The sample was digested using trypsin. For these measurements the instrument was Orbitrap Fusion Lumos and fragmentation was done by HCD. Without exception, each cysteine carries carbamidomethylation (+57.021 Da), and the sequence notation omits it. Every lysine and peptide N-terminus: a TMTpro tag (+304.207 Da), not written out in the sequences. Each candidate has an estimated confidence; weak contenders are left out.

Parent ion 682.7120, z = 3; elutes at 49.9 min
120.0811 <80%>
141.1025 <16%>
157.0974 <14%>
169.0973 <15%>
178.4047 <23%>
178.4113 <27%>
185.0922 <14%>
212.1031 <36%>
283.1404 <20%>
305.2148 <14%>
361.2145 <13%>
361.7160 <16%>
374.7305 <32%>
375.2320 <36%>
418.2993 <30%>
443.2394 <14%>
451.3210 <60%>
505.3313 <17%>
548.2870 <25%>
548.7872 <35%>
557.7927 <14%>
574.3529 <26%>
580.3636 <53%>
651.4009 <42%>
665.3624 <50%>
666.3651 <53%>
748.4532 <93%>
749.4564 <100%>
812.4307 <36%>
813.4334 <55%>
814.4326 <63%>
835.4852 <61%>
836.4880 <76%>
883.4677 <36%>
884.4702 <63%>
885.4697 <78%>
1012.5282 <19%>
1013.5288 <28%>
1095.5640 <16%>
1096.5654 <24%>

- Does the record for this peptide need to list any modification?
  The answer is no.

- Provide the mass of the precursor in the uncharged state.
  Applying (m/z − 1.00728) × 3 yields 2045.114 Da.

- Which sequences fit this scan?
  LSCFAQTVSPAEK
Assignment confidence: 99%

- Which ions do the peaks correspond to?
  120.0811: imm(F), 305.2148: tag ion, 374.7305: y4^2, 418.2993: b1, 451.3210: y1, 505.3313: b2, 580.3636: y2, 651.4009: y3, 665.3624: b3, 748.4532: y4, 812.4307: b4, 835.4852: y5, 883.4677: b5

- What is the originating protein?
  Fascin (FSCN1, Q16658), residues 119 to 131.

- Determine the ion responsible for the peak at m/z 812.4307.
  The ion b4 gives the peak at m/z 812.4307; it corresponds to the first 4 residues (LSCF), charge 1+.